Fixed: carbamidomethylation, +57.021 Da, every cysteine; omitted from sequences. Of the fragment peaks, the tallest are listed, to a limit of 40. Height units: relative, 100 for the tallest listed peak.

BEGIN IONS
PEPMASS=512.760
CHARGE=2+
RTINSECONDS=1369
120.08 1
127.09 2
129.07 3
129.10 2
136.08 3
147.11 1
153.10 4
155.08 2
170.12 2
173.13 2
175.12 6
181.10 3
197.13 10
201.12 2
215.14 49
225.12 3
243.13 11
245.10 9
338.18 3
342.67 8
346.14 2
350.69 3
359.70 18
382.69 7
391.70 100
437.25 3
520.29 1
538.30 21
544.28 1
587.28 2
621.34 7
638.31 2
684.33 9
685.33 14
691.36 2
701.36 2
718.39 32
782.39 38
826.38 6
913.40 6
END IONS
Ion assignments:
- immonium Y, 136.08
- internal TV-CO, 173.13
- y1, 175.12
- internal TV, 201.12
- a2, 215.14
- b2-H2O, 225.12
- b2, 243.13
- internal PM[+15.9949], 245.10
- y2, 338.18
- internal PM[+15.9949]T, 346.14
- y6-CH4SO++, 359.70
- y6-H2O++, 382.69
- y6++, 391.70
- y3, 437.25
- y4-H2O, 520.29
- y4, 538.30
- y5-CH4SO, 621.34
- y5, 685.33
- y6-CH4SO, 718.39
- y6, 782.39
Ranked matches:
1) EIPM[+15.9949]TVYR (confidence 99%)
Modifications: oxidation on M4; Cleavages seen: 6 of 7; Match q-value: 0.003; Observed mass: 1023.505 Da

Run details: Organism of origin: Rattus norvegicus. Recorded for this sample: material: decellularized polycaprolactone fiber reinforced biotube. Protein digestion was performed with trypsin. Tandem mass spectra were obtained on Orbitrap Fusion by means of HCD fragmentation.